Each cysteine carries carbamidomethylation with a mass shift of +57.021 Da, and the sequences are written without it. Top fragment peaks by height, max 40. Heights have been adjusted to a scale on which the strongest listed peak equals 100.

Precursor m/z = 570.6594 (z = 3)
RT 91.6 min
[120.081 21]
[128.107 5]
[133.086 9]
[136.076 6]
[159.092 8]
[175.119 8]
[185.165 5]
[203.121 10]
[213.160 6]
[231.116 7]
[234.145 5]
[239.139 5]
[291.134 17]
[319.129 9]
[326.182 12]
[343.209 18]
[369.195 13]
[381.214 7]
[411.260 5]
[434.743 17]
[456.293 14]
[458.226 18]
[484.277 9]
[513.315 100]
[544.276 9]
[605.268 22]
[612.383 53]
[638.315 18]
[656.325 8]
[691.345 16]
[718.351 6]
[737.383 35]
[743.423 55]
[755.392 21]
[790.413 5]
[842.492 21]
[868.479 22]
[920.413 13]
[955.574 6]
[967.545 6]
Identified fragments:
- y1 +R, 175.119
- y3 +PA, 343.209
- y4 +L, 456.293
- y5 +G, 513.315
- y6 +V, 612.383
- y7 +M, 743.423
- y8 +V, 842.492
- y9 +I, 955.574
- b4, 458.226
- b6 +PT, 656.325
- b7 +V, 755.392
- b8 +I, 868.479
- b9 +V, 967.545
- y3-NH3, 326.182
- b2-H2O, 239.139
- b6-H2O, 638.315
- b7-H2O, 737.383
- a1, 128.107
- internal-VI-CO, 185.165
- internal-VM-CO, 203.121
- internal-VI, 213.160
- internal-VM, 231.116
- internal-PTVI, 411.260
Assignment: [Acetyl]-LTNSPTVIVMVGLPAR
Est. probability: 0.99
Lower-ranked matches: n/a
Formula: C76H132N20O22S; Precursor error: +1.0 ppm; Share of listed intensity explained: 70%; Source protein: 6-phosphofructo-2-kinase/fructose-2,6-bisphosphatase 3 (PFKFB3, Q16875); Residues: 31-46; Protein's organism: Homo sapiens; Order not fixed by the main ion series: L1-S4, P5-T6, P14-A15

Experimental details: Taxon: Homo sapiens. The sample: strain: A549; material: cells; treatment: TNF-alpha; extract: FLAG-TNF receptor complex pull-down, in-gel digestion; method: SILAC labelling; fraction: 5. Digested with trypsin. Method used for fragmentation: HCD.